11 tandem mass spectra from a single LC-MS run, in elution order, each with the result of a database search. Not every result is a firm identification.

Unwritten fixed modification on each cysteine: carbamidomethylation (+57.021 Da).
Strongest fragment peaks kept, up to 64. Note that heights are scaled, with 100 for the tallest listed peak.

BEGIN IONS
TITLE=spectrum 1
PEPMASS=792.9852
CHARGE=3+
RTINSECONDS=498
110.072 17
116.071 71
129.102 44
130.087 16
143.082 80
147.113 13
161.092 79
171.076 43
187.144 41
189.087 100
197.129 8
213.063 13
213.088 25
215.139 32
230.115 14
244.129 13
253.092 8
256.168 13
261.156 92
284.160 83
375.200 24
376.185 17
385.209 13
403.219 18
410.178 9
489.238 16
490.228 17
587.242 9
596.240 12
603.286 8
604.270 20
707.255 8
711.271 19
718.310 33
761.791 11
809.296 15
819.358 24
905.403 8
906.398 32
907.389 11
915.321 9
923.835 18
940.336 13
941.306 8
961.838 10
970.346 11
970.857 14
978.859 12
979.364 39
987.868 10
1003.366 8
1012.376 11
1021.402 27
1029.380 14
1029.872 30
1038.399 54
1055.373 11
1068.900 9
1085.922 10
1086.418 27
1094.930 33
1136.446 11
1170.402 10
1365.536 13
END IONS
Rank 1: STLTQNDHDNDDDSTNNNN(+0.98)NK
Chance of being right: 70%
Alternatives: STLTQNDHDNDDDSTNNN(+0.98)NNK (prob. 15%); STLTQNDHDNDDDSTNN(+0.98)NNNK (prob. 10%)
Same sequence; the site is what is uncertain.
Fragment annotation (best match): 189.087 b2; 261.156 y2; 284.160 b3-H2O; 161.092 a2; 1038.399 y18^2; 129.102 y1-H2O; 171.076 b2-H2O; 187.144 internal TL-CO; 979.364 y17-NH3^2; 1094.930 y19^2; 718.310 y6; 906.398 y8; 215.139 internal TL; 1029.872 y18-NH3^2; 1086.418 y19-NH3^2; 1021.402 y9; 819.358 y7; 604.270 y5; 403.219 b4; 923.835 y16^2; 110.072 Imm-H; 376.185 y3; 490.228 y4; 130.087 y1-NH3; 809.296 y14^2; 230.115 internal TQ; 1029.380 y18-H2O^2; 1365.536 y12; 385.209 b4-H2O; 147.113 y1; 244.129 y2-NH3; 978.859 y17-H2O^2; 1136.446 y10; 987.868 y17^2; 1085.922 y19-H2O^2; 915.321 y16-NH3^2; 410.178 y7^2; 587.242 y5-NH3; 253.092 internal DH; 197.129 internal TL-H2O

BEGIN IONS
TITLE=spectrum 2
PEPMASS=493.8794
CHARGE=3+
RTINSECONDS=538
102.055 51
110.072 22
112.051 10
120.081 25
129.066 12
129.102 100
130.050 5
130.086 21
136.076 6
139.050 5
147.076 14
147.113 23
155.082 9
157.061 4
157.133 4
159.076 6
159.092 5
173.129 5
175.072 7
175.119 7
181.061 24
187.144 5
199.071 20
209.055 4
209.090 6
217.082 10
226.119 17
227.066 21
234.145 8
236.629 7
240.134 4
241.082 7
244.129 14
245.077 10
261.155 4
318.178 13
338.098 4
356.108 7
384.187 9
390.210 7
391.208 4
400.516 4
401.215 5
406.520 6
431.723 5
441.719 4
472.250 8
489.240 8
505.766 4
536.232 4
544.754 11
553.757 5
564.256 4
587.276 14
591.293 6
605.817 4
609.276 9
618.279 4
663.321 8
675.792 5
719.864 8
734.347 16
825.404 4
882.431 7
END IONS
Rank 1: EDEEDKVDAMGNK
Chance of being right: 75%
Fragment annotation: 129.102 y1-H2O; 102.055 a1; 147.113 y1; 227.066 b2-H2O; 130.086 y1-NH3; 734.347 y7; 244.129 y2-NH3; 318.178 y3; 544.754 y10-H2O^2; 245.077 b2; 217.082 a2; 609.276 y11-H2O^2; 489.240 y9^2; 356.108 b3-H2O; 431.723 y8^2; 675.792 y12^2; 553.757 y10^2; 618.279 y11^2; 261.155 y2

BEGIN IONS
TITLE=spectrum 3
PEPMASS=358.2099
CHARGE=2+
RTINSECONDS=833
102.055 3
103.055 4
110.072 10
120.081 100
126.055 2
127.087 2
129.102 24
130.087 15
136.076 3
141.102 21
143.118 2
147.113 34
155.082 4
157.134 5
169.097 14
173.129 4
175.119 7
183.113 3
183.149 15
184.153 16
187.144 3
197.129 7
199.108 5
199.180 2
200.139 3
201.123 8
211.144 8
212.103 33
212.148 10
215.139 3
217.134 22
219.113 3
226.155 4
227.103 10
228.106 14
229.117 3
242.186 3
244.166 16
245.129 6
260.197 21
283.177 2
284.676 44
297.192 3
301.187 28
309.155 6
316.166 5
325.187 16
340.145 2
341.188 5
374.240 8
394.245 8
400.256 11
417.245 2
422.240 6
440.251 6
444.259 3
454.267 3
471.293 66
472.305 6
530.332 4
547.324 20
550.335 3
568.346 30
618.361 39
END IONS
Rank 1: PAFVGPK
Chance of being right: 99%
Fragment annotation: 120.081 Imm-F; 618.361 y6; 147.113 y1; 301.187 y3; 129.102 y1-H2O; 141.102 a2; 547.324 y5; 244.166 y2; 130.087 y1-NH3; 169.097 b2; 400.256 y4; 316.166 b3; 226.155 y2-H2O; 283.177 y3-H2O

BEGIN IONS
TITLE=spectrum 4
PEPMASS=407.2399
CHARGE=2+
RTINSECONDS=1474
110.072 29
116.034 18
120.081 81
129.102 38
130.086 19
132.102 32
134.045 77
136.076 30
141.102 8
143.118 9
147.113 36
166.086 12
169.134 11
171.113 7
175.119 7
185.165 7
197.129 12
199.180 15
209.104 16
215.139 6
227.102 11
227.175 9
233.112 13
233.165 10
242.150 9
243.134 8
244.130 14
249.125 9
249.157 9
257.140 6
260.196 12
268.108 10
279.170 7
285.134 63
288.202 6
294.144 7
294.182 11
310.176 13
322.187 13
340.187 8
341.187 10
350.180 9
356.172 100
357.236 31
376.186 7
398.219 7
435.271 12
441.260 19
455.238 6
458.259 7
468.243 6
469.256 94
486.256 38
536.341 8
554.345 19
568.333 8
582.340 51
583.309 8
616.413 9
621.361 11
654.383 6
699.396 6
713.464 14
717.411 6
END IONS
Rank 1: KDEIPVL
Chance of being right: 60%
Fragment annotation: 486.256 b4; 132.102 y1; 244.130 b2; 227.102 b2-NH3; 583.309 b5; 458.259 a4; 468.243 b4-H2O

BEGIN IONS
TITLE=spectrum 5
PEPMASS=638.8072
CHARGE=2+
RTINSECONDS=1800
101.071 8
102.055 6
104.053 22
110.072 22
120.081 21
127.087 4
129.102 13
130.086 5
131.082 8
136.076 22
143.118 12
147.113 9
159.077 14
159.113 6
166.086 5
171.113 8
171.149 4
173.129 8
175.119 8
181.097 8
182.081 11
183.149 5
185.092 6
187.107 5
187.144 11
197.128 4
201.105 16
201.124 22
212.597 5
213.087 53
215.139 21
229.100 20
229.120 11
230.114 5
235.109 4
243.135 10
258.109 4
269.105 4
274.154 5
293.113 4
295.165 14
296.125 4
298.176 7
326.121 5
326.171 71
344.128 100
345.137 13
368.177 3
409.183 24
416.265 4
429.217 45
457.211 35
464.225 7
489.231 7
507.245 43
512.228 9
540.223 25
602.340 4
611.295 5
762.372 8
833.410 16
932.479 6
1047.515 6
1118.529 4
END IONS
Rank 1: SAADVACWGALR
Chance of being right: 90%
Fragment annotation: 833.410 y7; 159.077 b2; 762.372 y6; 131.082 a2; 175.119 y1; 932.479 y8; 1047.515 y9; 230.114 b3; 416.265 y4; 602.340 y5

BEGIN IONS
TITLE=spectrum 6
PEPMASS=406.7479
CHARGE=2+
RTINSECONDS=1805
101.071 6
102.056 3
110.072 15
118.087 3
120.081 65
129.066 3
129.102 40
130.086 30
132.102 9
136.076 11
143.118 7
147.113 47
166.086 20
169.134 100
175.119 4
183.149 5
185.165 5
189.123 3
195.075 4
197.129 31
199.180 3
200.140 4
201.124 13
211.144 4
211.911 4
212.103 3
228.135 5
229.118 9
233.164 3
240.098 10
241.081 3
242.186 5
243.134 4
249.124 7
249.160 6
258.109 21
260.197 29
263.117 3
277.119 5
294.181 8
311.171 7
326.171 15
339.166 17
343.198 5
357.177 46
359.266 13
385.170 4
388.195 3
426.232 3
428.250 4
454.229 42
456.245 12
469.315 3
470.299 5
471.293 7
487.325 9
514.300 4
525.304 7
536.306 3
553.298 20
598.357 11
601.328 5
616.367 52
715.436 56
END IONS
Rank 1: PVEQVLK
Chance of being right: 99%
Fragment annotation: 169.134 a2; 715.436 y6; 616.367 y5; 147.113 y1; 357.177 internal VEQ; 454.229 b4; 129.102 y1-H2O; 197.129 b2; 130.086 y1-NH3; 260.197 y2; 258.109 internal EQ; 553.298 b5; 339.166 internal VEQ-H2O; 326.171 b3; 359.266 y3; 201.124 internal VE-CO; 456.245 internal VEQV; 598.357 y5-H2O; 240.098 internal EQ-H2O; 229.118 internal VE; 487.325 y4; 525.304 a5; 101.071 Imm-Q; 228.135 internal QV; 242.186 y2-H2O; 470.299 y4-NH3; 200.140 internal QV-CO; 469.315 y4-H2O; 426.232 a4; 102.056 Imm-E

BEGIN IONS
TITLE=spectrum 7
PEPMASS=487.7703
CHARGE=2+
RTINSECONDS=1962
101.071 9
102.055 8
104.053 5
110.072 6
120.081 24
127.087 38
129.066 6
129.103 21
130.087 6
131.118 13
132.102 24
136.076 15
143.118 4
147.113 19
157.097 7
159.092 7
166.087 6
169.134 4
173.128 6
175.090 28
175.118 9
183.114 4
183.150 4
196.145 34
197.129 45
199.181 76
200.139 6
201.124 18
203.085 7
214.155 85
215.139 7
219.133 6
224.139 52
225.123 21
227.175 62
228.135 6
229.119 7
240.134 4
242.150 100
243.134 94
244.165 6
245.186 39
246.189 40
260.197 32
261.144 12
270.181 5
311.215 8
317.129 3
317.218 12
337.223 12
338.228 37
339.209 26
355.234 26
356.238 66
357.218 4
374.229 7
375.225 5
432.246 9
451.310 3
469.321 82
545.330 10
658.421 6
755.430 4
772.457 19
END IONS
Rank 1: AMNLLDGIK
Chance of being right: 90%
Fragment annotation: 260.197 y2; 175.090 a2; 129.103 y1-H2O; 772.457 y7; 147.113 y1; 317.218 y3; 545.330 y5; 432.246 y4; 203.085 b2; 130.087 y1-NH3; 104.053 Imm-M; 755.430 y7-NH3; 317.129 b3

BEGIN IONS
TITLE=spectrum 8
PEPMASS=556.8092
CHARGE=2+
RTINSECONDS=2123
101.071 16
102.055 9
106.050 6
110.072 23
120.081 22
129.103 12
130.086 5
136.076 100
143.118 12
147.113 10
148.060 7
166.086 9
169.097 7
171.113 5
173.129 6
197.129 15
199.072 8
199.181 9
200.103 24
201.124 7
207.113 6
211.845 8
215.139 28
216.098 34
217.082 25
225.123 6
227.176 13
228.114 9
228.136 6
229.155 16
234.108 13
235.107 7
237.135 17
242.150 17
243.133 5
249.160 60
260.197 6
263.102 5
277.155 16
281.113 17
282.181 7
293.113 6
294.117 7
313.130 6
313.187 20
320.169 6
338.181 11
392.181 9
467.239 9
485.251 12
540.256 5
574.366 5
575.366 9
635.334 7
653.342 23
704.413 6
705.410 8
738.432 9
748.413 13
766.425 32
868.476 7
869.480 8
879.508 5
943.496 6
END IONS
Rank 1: TGIMHLLLSQ
Chance of being right: 70%
Fragment annotation: 216.098 y2-H2O; 766.425 b7; 217.082 y2-NH3; 653.342 b6; 110.072 Imm-H; 101.071 Imm-Q; 748.413 b7-H2O; 234.108 y2; 738.432 a7; 635.334 b6-H2O; 879.508 b8; 540.256 b5

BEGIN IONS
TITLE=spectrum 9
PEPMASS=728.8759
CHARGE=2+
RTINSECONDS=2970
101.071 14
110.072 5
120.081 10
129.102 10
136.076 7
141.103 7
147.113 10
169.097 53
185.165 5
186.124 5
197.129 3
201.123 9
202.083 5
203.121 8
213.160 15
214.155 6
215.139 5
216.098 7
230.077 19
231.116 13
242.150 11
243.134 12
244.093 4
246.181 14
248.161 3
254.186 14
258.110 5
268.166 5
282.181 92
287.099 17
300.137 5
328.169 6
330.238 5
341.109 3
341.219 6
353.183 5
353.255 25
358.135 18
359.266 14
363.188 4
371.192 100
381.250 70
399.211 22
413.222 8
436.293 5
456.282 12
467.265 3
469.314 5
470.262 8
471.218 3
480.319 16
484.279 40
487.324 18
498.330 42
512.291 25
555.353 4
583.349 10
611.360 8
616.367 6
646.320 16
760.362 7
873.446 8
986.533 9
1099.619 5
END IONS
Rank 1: NDGAIIINPWDTK
Chance of being right: 90%
Fragment annotation: 230.077 b2; 358.135 b4; 287.099 b3; 646.320 y5; 147.113 y1; 129.102 y1-H2O; 986.533 y8; 873.446 y7; 760.362 y6; 1099.619 y9; 202.083 a2; 363.188 y3; 341.109 b4-NH3; 248.161 y2; 471.218 b5

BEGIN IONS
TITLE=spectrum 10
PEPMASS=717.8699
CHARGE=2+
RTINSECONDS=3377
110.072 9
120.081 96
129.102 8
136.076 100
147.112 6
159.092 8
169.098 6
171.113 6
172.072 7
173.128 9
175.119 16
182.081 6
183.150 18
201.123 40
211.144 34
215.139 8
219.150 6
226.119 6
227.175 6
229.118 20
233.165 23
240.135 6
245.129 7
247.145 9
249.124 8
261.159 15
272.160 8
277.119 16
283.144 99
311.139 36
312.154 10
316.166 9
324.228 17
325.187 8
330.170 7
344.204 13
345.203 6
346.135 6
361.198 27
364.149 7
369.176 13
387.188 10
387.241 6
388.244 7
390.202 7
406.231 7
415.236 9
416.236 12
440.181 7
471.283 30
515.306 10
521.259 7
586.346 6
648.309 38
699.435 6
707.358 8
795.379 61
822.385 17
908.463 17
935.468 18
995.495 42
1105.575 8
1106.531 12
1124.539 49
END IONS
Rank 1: DLTGLLDSVDTTGK
Chance of being right: 90%
Fragment annotation: 201.123 a2; 229.118 b2; 935.468 y9; 822.385 y8; 369.176 b4-H2O; 312.154 b3-H2O; 387.188 b4; 707.358 y7; 1105.575 y11; 129.102 y1-H2O; 521.259 y5; 406.231 y4; 330.170 b3; 147.112 y1

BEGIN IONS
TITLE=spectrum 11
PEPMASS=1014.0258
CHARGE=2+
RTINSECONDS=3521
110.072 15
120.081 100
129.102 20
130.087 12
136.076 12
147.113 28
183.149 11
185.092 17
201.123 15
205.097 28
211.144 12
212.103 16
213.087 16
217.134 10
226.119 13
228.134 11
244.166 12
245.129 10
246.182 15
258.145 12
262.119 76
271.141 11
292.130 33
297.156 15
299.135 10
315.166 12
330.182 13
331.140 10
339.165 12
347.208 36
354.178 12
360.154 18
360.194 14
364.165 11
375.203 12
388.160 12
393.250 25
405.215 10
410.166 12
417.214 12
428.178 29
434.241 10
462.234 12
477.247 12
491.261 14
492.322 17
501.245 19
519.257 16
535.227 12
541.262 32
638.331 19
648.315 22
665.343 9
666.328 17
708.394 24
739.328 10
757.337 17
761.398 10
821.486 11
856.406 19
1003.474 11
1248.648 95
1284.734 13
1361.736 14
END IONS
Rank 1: FGGLSGFLPNSEISEVFVK
Chance of being right: 99%
Fragment annotation: 120.081 Imm-F; 1248.648 y11; 262.119 b3; 347.208 a4; 292.130 internal SGF; 541.262 internal PNSEI; 428.178 internal PNSE; 147.113 y1; 205.097 b2; 393.250 y3; 708.394 y6; 648.315 b7-H2O; 129.102 y1-H2O; 638.331 a7; 501.245 b6-H2O; 666.328 b7; 492.322 y4; 519.257 b6; 212.103 internal PN; 201.123 internal LS; 246.182 y2; 1361.736 y12; 491.261 a6; 130.087 y1-NH3; 375.203 b4; 211.144 internal LP; 258.145 internal GLS; 315.166 internal GGLS; 462.234 b5; 228.134 internal GGL; 183.149 internal LP-CO; 821.486 y7; 405.215 internal LSGF; 299.135 internal PNS; 434.241 a5; 761.398 b8-H2O

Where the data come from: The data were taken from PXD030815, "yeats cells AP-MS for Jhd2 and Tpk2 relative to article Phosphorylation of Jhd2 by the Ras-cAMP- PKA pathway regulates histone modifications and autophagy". Sampled organism(s): Saccharomyces cerevisiae. The sample: material: affinity-purified protein complexes from cell lysate; medium: YPD rich medium; time: grown to OD600 1.0; extract: anti-FLAG or IgG bead affinity purification, on-bead trypsin digest. The sample was digested using trypsin. Instrument = Q Exactive HF; fragmentation = HCD.